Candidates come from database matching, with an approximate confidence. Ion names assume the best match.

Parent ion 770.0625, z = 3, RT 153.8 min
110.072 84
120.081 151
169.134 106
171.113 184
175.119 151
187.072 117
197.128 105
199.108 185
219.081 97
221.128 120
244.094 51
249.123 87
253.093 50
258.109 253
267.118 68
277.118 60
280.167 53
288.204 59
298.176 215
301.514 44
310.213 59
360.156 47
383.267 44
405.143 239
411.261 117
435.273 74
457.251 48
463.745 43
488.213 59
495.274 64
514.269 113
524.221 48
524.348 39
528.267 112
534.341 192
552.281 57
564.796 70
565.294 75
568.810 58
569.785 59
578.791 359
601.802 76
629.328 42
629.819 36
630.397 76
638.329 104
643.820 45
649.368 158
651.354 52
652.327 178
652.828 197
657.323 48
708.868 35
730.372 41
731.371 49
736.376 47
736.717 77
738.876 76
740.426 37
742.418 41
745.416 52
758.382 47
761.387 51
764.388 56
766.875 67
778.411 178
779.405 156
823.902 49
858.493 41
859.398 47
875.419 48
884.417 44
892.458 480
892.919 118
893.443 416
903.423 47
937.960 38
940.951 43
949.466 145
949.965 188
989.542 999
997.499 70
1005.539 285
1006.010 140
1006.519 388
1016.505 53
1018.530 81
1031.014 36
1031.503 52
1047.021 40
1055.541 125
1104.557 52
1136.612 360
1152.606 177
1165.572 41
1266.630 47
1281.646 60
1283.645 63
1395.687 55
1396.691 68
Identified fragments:
| m/z | ion |
|---|---|
| 175.119 | y1 |
| 288.204 | y2 |
| 435.273 | y3 |
| 534.341 | y4 |
| 649.368 | y5 |
| 778.411 | y6 |
| 892.458 | y7 |
| 1005.539 | y8 |
| 1152.606 | y9 |
| 1281.646 | y10 |
| 1395.687 | y11 |
| 766.875 | y12++ |
| 892.919 | y14++ |
| 949.466 | y15++ |
| 1006.010 | y16++ |
| 1055.541 | y17++ |
| 736.376 | y18+++ |
| 199.108 | b2 |
| 298.176 | b3 |
| 411.261 | b4 |
| 524.348 | b5 |
| 457.251 | b8++ |
| 514.269 | b9++ |
| 578.791 | b10++ |
| 652.327 | b11++ |
| 708.868 | b12++ |
| 761.387 | y6-NH3 |
| 875.419 | y7-NH3 |
| 884.417 | y14-NH3++ |
| 940.951 | y15-NH3++ |
| 997.499 | y16-NH3++ |
| 1047.021 | y17-NH3++ |
| 280.167 | b3-H2O |
| 569.785 | b10-H2O++ |
| 171.113 | a2 |
| 383.267 | a4 |
| 764.388 | prec-NH3+++ |
| 169.134 | int(PV-CO) |
| 197.128 | int(PV) |
| 244.094 | int(NE) |
| 249.123 | int(EF-CO) |
| 253.093 | int(HD) |
| 277.118 | int(EF) |
| 310.213 | int(PVL) |
| 110.072 | immonium H |
| 120.081 | immonium F |
| 652.828 | b11++ isotope |
| 736.717 | y18+++ isotope |
| 949.965 | y15++ isotope |
| 1396.691 | y11 isotope |
Shortlist:
- TPVLLHDHNEFLNEDVFLR (confidence 99%)
Modifications: none
Formula: C105H158N28O31
Monoisotopic mass: 2307.1648 Da
Mass error: +0.4 ppm
Bond coverage: 17 of 18
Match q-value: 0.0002
Observed mass: 2307.166 Da
Probably mixed in: DAAM(+15.99)FPIQVEFTR (2+), giving b2 187.072, b3 258.109, b4 405.143, y4 552.281, y6 779.405, y8 989.542, y9 1136.612, y10 1283.645

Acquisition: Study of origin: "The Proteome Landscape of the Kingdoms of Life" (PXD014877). Recorded for this sample: organism: Gallus gallus; fraction: high-pH fraction 7. The sample was digested using trypsin. Acquired on Q Exactive with HCD.